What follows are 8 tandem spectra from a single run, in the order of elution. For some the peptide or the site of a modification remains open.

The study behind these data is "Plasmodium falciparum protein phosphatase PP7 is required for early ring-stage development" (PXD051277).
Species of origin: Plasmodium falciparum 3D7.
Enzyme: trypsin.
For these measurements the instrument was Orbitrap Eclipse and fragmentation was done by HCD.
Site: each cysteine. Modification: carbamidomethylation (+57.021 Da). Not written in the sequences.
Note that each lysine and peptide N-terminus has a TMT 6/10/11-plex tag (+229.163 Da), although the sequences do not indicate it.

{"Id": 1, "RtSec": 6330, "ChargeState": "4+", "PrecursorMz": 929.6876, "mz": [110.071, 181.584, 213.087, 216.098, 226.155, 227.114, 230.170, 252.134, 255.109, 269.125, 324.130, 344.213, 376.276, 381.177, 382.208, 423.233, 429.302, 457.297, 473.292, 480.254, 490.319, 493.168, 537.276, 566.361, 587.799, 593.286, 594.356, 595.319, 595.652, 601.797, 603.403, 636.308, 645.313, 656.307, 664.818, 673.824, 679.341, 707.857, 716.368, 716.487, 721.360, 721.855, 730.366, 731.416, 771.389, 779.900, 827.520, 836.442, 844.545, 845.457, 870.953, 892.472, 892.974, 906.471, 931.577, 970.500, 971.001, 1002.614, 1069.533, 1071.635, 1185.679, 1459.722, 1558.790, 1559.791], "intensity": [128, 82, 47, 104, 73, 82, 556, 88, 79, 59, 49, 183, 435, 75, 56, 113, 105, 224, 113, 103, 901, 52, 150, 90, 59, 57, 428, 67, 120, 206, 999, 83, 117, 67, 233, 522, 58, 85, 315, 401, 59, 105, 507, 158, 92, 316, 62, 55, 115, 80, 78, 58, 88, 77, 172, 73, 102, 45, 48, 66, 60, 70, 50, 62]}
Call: NIHHNNNESGLVLS(+79.97)AQES(+79.97)VNS(+79.97)ASQIINK - 98%
Precursor error: +0.1 ppm
Share of listed intensity explained: 84%
From protein: Uncharacterized protein (PF3D7_0824900, Q8IB83)
Ion assignments: 603.403 [y3] | 490.319 [y2] | 230.170 [cleaved tag] | 673.824 [b10++] | 730.366 [b11++] | 376.276 [y1] | 594.356 [b3] | 716.487 [y4] | 779.900 [b12++] | 664.818 [b10-H2O++] | 457.297 [b2] | 601.797 [b8++] | 344.213 [b1] | 931.577 [y6] | 731.416 [b4] | 537.276 [b7++] | 110.071 [imm H] | 645.313 [b9++] | 844.545 [y5] | 423.233 [b5++] | 473.292 [y2-NH3] | 721.855 [b11-NH3++] | 429.302 [a2] | 216.098 [int SQ] | 480.254 [b6++] | 971.001 [b16-H3PO4++ M+1] | 771.389 [b12-NH3++] | 566.361 [a3] | 636.308 [b9-H2O++] | 845.457 [b5] | 870.953 [b14-H3PO4++] | 906.471 [b15-H3PO4++] | 970.500 [b16-H3PO4++] | 1459.722 [b11] | 1071.635 [y8-H3PO4] | 827.520 [y5-NH3] | 1559.791 [b12 M+1] | 1185.679 [y9-H3PO4] | 721.360 [b11-H2O++] | 593.286 [b8-NH3++] | 836.442 [b13++] | 1558.790 [b12] | 1002.614 [y7]

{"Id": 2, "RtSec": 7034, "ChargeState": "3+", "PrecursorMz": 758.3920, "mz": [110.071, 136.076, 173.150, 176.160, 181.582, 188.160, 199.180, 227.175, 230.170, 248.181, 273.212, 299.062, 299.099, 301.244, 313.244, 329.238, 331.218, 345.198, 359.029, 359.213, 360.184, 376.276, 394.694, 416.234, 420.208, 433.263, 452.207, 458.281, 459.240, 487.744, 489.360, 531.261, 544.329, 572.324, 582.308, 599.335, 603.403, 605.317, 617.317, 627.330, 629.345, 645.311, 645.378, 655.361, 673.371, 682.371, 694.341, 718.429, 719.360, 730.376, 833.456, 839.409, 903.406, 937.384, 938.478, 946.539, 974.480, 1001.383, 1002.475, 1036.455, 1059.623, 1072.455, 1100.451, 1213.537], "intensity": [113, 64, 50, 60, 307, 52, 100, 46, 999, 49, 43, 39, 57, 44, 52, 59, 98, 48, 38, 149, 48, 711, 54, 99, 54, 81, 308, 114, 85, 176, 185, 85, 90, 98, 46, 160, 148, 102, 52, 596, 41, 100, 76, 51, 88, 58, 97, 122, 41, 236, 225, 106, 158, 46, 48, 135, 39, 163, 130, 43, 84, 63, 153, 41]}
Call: VEM(+15.99)NS(+79.97)DVILLDDNIK selected as M+1 - 99%
Share of listed intensity explained: 47%
From protein: Putative histone-lysine N-methyltransferase 1 (SET1, C6KTD2)
Ion assignments: 230.170 [cleaved tag] | 376.276 [y1] | 833.456 [y5] | 489.360 [y2] | 1001.383 [b6] | 903.406 [b6-H3PO4] | 1100.451 [b7] | 603.403 [y3] | 946.539 [y6] | 1002.475 [b7-H3PO4] | 718.429 [y4] | 458.281 [b2] | 605.317 [b3] | 1059.623 [y7] | 1072.455 [a7] | 329.238 [b1] | 655.361 [b4-CH4SO] | 937.384 [b6-CH4SO] | 301.244 [a1] | 1036.455 [b7-CH4SO] | 719.360 [b4] | 1213.537 [b8]

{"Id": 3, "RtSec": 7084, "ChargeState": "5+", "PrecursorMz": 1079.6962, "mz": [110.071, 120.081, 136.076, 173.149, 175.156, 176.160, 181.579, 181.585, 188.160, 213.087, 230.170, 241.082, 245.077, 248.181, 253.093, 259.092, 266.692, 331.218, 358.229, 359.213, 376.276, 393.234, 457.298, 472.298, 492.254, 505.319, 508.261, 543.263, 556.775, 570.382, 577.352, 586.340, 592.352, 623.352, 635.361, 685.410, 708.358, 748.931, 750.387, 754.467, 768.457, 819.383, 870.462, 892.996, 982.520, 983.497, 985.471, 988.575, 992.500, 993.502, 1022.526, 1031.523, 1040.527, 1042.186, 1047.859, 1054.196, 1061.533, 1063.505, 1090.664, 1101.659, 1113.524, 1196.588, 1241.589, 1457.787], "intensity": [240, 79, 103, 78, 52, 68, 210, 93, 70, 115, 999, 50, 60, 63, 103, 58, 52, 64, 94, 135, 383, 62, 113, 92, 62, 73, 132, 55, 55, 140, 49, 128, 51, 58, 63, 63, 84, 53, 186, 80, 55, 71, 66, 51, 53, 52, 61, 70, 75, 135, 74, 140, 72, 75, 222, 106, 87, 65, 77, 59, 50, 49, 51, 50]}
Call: no peptide assigned

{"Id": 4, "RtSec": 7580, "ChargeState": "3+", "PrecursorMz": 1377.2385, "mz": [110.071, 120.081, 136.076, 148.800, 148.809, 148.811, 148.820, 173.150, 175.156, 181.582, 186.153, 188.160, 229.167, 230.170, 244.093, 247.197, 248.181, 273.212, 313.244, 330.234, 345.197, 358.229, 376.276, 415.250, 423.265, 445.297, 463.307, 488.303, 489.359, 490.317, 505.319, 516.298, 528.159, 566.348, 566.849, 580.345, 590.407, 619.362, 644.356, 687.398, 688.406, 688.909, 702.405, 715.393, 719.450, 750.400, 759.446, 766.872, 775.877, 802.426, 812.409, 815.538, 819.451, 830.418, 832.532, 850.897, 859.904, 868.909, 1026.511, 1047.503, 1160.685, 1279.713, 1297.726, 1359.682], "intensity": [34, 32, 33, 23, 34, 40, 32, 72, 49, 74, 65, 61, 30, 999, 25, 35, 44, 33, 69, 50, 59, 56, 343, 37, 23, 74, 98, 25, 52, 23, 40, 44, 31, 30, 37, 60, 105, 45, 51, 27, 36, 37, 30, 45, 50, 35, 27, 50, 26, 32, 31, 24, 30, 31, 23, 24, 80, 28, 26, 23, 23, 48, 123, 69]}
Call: DNGKYS(+79.97)NSEDADM(+15.99)VGY(+79.97)ES(+79.97)ANIEFEMNEK - 45%; DNGKYSNS(+79.97)EDADM(+15.99)VGY(+79.97)ES(+79.97)ANIEFEMNEK - 35%; none of these - 20%
Ion assignments, taking the likeliest candidate: 230.170 [cleaved tag] | 376.276 [y1] | 345.197 [b1] | 619.362 [y3] | 505.319 [y2] | 750.400 [y4] | 136.076 [imm Y] | 120.081 [imm F] | 868.909 [b12-H3PO4++] | 1026.511 [y6] | 775.877 [b10-H3PO4++]

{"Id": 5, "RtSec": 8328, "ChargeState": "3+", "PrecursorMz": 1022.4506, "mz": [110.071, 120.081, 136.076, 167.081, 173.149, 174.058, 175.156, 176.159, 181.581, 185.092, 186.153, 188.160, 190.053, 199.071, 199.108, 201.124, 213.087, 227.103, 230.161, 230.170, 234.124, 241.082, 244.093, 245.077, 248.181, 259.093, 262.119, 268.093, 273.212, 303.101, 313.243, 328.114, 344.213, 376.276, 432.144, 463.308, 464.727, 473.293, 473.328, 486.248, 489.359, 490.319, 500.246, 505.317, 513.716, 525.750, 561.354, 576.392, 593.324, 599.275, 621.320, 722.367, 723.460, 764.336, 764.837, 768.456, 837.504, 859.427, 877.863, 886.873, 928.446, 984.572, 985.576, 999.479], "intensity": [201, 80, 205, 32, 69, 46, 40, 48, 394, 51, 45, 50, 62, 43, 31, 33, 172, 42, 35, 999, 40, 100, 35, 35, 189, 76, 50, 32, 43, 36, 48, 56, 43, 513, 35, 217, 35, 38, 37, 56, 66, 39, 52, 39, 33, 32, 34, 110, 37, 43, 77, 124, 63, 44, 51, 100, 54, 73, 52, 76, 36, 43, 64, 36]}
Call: YNNTHS(+79.97)AS(+79.97)ETNDEDIFNFISK selected as M+1 - 55%; YNNTHS(+79.97)ASET(+79.97)NDEDIFNFISK selected as M+1 - 40%
From protein: Ribonuclease, putative (PF3D7_0615400, C6KSZ5)
Ion assignments, taking the likeliest candidate: 230.170 [cleaved tag] | 376.276 [y1] | 463.308 [y2] | 136.076 [imm Y] | 110.071 [imm H] | 722.367 [b4] | 576.392 [y3] | 120.081 [imm F] | 621.320 [b3] | 859.427 [b5] | 985.576 [y6 M+1] | 723.460 [y4] | 837.504 [y5] | 500.246 [b7-H3PO4++] | 984.572 [y6] | 593.324 [a3] | 928.446 [b6-H3PO4] | 999.479 [b7-H3PO4] | 464.727 [b6-H3PO4++] | 513.716 [b6++]

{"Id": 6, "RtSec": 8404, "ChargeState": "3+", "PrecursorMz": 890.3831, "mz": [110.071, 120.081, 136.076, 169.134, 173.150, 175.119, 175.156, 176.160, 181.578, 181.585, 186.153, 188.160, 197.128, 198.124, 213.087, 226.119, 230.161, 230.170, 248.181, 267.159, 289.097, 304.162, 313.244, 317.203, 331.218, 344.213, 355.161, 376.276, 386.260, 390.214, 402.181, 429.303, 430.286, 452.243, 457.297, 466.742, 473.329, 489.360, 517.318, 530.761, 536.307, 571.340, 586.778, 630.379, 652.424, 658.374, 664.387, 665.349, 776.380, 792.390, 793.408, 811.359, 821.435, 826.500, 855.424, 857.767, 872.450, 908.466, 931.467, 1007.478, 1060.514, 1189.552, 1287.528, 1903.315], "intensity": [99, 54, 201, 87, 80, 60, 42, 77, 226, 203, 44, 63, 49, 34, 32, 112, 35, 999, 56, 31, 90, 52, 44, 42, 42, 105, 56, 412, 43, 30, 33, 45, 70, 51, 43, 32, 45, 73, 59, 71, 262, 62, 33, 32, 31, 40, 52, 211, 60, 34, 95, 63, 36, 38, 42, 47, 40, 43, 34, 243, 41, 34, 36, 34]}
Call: TVSFS(+79.97)S(+79.97)EEEYIPVYQSEER selected as M+1 - 65%; TVSFSS(+79.97)EEEY(+79.97)IPVYQSEER selected as M+1 - 10%; TVSFS(+79.97)SEEEY(+79.97)IPVYQSEER selected as M+1 - 10%; none of these - 15%
From protein: Ribosome quality control complex subunit 2 (PF3D7_1202600, A0A144A0J9)
Ion assignments, taking the likeliest candidate: 230.170 [cleaved tag] | 1007.478 [y8] | 136.076 [imm Y] | 430.286 [b2] | 811.359 [y6] | 175.119 [y1] | 517.318 [b3] | 120.081 [imm F] | 664.387 [b4] | 304.162 [y2] | 331.218 [b1] | 1287.528 [b9-H3PO4]

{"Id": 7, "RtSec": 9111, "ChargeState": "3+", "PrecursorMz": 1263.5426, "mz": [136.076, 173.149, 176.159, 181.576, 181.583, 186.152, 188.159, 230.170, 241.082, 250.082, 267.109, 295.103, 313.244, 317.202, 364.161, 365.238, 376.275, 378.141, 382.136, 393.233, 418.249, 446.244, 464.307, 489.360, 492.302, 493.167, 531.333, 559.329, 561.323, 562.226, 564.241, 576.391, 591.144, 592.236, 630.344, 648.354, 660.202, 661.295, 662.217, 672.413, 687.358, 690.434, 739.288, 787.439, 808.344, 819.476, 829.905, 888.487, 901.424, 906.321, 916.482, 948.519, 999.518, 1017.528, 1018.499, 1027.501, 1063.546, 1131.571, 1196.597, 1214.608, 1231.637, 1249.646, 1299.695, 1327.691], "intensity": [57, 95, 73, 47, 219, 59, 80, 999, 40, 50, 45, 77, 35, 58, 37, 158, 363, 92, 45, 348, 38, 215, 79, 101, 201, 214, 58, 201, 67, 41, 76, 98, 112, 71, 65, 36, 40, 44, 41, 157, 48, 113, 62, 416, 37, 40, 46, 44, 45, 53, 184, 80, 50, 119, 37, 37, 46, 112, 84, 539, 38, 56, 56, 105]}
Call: YVS(+79.97)SS(+79.97)S(+79.97)DKDES(+79.97)SVYNISVDEENSLK - 25%; YVS(+79.97)SS(+79.97)S(+79.97)DKDESS(+79.97)VYNISVDEENSLK - 25%; YVS(+79.97)SS(+79.97)S(+79.97)DKDESSVY(+79.97)NISVDEENSLK - 15%; YVSS(+79.97)S(+79.97)S(+79.97)DKDES(+79.97)SVYNISVDEENSLK - 5%; none of these - 30%
Ion assignments, taking the likeliest candidate: 230.170 [cleaved tag] | 376.275 [y1] | 393.233 [b1] | 492.302 [b2] | 365.238 [a1] | 690.434 [y4] | 489.360 [y2] | 576.391 [y3] | 948.519 [y6] | 464.307 [a2] | 561.323 [b3-H3PO4] | 136.076 [imm Y] | 1249.646 [y9] | 1063.546 [y7] | 819.476 [y5] | 1231.637 [y9-H2O] | 648.354 [b4-H3PO4]

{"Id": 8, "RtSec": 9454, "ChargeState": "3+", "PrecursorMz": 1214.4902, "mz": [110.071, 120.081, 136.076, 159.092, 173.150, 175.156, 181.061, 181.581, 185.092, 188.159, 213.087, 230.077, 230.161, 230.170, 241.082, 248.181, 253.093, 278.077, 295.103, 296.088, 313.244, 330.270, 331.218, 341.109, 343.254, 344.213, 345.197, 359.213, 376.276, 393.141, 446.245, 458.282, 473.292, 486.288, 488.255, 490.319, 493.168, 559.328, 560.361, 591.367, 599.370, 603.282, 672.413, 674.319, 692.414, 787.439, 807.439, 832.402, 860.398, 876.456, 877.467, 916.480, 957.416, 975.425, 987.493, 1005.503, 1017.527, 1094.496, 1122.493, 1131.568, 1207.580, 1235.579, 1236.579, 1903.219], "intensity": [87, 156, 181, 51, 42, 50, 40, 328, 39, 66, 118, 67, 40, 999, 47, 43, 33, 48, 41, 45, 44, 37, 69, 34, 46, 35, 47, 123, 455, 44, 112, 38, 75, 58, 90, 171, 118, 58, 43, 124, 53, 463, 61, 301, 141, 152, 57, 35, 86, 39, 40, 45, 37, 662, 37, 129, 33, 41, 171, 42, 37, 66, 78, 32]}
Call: EEDAWDFLY(+79.97)NDNTEEDNQES(+79.97)DTTNK selected as M+1 - 50%; EEDAWDFLYNDNT(+79.97)EEDNQES(+79.97)DTTNK selected as M+1 - 45%
From protein: U4/U6.U5 tri-snRNP-associated protein 1, putative (PF3D7_0323700, O97303)
Ion assignments, taking the likeliest candidate: 230.170 [cleaved tag] | 975.425 [b6] | 603.282 [b3] | 376.276 [y1] | 674.319 [b4] | 136.076 [imm Y] | 1122.493 [b7] | 490.319 [y2] | 120.081 [imm F] | 692.414 [y4] | 1005.503 [y7-H3PO4] | 591.367 [y3] | 359.213 [b1] | 488.255 [b2] | 860.398 [b5] | 1236.579 [b8 M+1] | 473.292 [y2-NH3] | 331.218 [a1] | 230.077 [int ND] | 1235.579 [b8] | 807.439 [y5] | 159.092 [imm W] | 1094.496 [a7] | 877.467 [y6-H3PO4 M+1] | 876.456 [y6-H3PO4] | 957.416 [b6-H2O] | 1207.580 [a8] | 832.402 [a5]